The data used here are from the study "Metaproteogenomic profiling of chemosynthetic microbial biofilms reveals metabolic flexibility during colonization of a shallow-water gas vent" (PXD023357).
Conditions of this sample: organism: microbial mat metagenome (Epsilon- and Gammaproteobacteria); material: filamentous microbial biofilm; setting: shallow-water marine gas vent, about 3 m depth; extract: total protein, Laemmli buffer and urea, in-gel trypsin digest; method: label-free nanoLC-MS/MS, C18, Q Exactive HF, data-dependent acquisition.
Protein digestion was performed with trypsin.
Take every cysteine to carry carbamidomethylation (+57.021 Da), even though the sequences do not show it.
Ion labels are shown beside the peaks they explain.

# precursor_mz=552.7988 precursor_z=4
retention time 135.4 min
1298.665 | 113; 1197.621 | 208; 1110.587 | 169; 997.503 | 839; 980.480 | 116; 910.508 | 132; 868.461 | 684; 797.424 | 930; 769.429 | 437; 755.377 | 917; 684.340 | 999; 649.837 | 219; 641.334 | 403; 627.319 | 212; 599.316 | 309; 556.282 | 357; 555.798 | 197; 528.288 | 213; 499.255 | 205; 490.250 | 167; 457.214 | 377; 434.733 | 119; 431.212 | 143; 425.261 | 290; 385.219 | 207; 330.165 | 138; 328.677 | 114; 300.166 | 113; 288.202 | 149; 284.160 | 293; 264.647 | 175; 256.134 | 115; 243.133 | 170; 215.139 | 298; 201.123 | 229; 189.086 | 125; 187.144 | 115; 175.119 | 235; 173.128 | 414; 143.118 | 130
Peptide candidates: not identified